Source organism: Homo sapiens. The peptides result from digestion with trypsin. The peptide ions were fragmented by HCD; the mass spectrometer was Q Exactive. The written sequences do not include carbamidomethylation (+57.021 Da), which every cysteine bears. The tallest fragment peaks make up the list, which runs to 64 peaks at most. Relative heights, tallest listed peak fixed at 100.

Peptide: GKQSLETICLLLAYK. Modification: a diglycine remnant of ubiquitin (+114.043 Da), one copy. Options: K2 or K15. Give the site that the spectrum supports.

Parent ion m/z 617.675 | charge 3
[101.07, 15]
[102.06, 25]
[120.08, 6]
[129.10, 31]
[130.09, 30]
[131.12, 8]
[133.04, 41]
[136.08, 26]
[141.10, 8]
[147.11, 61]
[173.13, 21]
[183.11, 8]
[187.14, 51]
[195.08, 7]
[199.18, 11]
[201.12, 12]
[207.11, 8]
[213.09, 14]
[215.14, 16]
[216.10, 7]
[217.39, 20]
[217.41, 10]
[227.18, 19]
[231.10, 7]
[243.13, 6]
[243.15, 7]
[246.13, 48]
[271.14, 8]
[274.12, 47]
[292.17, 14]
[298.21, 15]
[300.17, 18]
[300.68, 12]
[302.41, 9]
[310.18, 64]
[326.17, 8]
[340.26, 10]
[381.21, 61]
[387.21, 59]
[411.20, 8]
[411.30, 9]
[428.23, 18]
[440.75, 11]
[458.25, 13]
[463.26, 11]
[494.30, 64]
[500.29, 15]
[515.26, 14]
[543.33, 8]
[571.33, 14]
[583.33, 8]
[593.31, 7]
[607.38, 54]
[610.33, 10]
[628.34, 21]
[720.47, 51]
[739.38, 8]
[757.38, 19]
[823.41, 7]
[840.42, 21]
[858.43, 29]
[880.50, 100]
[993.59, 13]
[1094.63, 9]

The position is K2, as in GK[+114.0429]QSLETICLLLAYK. Ion(s) y2 at 310.18, y4 at 494.30 and y7 at 880.50: match for K2, no match for K15.

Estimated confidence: 99%
Peak assignments: 147.11 -> y1; 310.18 -> y2; 381.21 -> y3; 494.30 -> y4; 607.38 -> y5; 720.47 -> y6; 880.50 -> y7; 440.75 -> y7(2+); 993.59 -> y8; 1094.63 -> y9; 300.17 -> b2; 428.23 -> b3; 515.26 -> b4; 628.34 -> b5; 757.38 -> b6; 858.43 -> b7; 129.10 -> y1-H2O; 130.09 -> y1-NH3; 292.17 -> y2-H2O; 411.20 -> b3-NH3; 610.33 -> b5-H2O; 739.38 -> b6-H2O; 840.42 -> b7-H2O; 173.13 -> int. SL-CO; 183.11 -> int. SL-H2O; 187.14 -> int. TI-CO; 199.18 -> int. LL-CO; 201.12 -> int. SL; 213.09 -> int. ET-H2O; 215.14 -> int. TI; 216.10 -> int. QS; 227.18 -> int. LL; 231.10 -> int. ET; 243.13 -> int. LE; 246.13 -> int. IC-CO; 274.12 -> int. IC; 298.21 -> int. LLA; 340.26 -> int. LLL; 387.21 -> int. ICL; 411.30 -> int. LLLA; 500.29 -> int. ICLL; 101.07 -> imm Q; 102.06 -> imm E; 133.04 -> imm C(cam); 136.08 -> imm Y